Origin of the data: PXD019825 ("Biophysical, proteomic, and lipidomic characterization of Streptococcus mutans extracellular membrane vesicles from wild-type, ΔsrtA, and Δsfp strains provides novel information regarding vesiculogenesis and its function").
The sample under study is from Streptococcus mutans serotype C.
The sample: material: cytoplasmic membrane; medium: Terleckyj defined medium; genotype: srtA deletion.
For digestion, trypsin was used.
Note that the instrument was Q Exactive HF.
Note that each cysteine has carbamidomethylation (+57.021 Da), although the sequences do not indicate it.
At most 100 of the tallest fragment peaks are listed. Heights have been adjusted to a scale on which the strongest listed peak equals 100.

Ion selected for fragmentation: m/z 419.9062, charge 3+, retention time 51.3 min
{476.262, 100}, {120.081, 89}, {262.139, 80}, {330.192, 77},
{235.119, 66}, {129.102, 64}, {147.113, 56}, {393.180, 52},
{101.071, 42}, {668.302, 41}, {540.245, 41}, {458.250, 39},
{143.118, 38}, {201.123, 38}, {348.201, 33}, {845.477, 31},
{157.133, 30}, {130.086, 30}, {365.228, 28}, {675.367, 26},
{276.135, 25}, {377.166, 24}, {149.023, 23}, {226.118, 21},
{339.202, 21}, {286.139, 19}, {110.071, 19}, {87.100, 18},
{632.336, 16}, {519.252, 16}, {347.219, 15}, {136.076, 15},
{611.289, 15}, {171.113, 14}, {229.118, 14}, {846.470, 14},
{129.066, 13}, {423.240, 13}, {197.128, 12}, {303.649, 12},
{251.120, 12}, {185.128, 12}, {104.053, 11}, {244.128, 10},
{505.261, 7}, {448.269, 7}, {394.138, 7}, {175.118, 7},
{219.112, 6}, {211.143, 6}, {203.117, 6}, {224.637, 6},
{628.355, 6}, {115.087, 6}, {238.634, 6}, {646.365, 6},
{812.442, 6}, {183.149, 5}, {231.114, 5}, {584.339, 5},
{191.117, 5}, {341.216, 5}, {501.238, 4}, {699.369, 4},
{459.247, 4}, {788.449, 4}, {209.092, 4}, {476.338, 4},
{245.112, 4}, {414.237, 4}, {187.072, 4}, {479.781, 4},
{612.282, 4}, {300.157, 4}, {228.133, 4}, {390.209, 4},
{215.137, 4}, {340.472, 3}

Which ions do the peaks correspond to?
mz,ion
129.10,y1-H2O
130.09,y1-NH3
147.11,y1
157.13,a2
185.13,b2
228.13,internal GLG
244.13,y2-H2O
245.11,y2-NH3
262.14,y2
286.14,internal DLG
300.16,b3
341.22,internal LGLG
377.17,y3
414.24,internal GLKN[+0.9840]
423.24,y8++
479.78,y9++
505.26,y4
675.37,y6
788.45,y7
845.48,y8

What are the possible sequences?
LADLGLGLKN[+0.9840]DK [0.99]